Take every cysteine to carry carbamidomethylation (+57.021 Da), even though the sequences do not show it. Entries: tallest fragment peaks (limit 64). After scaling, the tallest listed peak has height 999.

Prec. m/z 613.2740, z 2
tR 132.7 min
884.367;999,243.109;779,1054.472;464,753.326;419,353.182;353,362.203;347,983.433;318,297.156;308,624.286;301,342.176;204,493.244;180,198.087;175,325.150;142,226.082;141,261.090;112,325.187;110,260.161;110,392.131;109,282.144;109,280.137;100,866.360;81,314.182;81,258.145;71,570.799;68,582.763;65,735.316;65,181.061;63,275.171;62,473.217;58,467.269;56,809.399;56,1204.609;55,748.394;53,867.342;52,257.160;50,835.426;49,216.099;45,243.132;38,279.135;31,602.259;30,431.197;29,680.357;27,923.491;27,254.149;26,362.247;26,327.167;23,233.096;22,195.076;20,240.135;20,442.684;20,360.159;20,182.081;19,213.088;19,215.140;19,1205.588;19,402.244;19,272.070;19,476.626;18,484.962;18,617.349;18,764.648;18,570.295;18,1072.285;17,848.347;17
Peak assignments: 198.087 is internal-SQ-H2O | 216.099 is internal-SQ | 226.082 is b2-NH3 | 233.096 is internal-ME-CO | 243.109 is b2 | 257.160 is y2-H2O | 258.145 is y2-NH3 | 261.090 is internal-ME | 275.171 is y2 | 314.182 is a3 | 325.150 is b3-NH3 | 342.176 is b3 | 360.159 is internal-VME | 362.203 is y3 | 392.131 is internal-MEM | 431.197 is internal-AVME | 442.684 is y7++ | 473.217 is b4 | 493.244 is y4 | 602.259 is b5 | 624.286 is y5 | 735.316 is y6-H2O | 753.326 is y6 | 866.360 is y7-H2O | 867.342 is y7-NH3 | 884.367 is y7 | 983.433 is y8 | 1054.472 is y9
Shortlist:
- [+43.0058]-QAVMEMMSQK, 0.99
Chemical formula: C48H84N14O17S3; Calculated monoisotopic mass: 1224.5301 Da; Precursor mass error: +2.7 ppm; Explained intensity: 73%; Backbone bonds with an ion: 8 of 9; Source protein: Prefoldin subunit 5 (PFDN5, Q99471); Position in protein: 129-138; Taxon: Homo sapiens; Order not shown by the fragments: Q9-K10

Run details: In terms of species, the sample is from Homo sapiens. Recorded for this sample: run type: fraction series; material: cell lysate tryptic digest; method: 2D SCX-RP UHPLC-MS/MS, long gradients; fraction: SCX flow-through. Protease used: trypsin. Fragment ions were generated by HCD.